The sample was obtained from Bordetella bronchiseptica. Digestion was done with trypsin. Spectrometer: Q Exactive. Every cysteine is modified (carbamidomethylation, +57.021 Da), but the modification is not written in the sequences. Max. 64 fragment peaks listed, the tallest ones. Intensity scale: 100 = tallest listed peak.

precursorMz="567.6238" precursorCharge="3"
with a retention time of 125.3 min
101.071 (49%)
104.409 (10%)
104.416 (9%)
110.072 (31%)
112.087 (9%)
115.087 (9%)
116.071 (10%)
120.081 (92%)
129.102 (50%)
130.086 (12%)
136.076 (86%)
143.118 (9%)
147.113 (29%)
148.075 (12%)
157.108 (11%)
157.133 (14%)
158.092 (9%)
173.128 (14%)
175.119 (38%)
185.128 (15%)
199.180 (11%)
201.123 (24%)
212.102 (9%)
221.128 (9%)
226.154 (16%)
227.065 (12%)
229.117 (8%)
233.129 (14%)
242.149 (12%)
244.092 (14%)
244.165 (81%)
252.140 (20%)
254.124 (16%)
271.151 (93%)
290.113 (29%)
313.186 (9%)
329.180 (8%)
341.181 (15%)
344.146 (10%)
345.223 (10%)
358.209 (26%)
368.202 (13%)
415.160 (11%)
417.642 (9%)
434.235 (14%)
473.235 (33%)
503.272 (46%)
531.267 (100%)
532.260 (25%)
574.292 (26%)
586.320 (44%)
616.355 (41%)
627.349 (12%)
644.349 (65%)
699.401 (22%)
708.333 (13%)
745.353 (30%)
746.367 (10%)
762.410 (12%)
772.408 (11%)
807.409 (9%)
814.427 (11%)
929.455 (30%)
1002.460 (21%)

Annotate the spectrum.
imm(Q) 101.071
imm(R-NH3) 112.087
y1-H2O+ 129.102
y1-NH3+ 130.086
imm(Y) 136.076
y1+ 147.113
int DL-CO 201.123
int NP 212.102
y2-H2O+ 226.154
int DL 229.117
int LQ 242.149
int QD 244.092
y2+ 244.165
b2-NH3+ 254.124
b2+ 271.151
y3-NH3+ 341.181
int DDL 344.146
y3+ 358.209
b3+ 368.202
y4+ 473.235
a4+ 503.272
b4+ 531.267
y5+ 586.320
a5+ 616.355
b5+ 644.349
y6+ 699.401
b6+ 772.408
y7+ 814.427
y8+ 929.455
b8+ 1002.460

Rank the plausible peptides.
RNPYLQDDLLDNPK (99%)

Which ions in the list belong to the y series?
y1, y2, y3, y4, y5, y6, y7 and y8.

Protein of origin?
PF12447 family protein (L490_4310, A0ABR4RJ94), residues 57 to 70.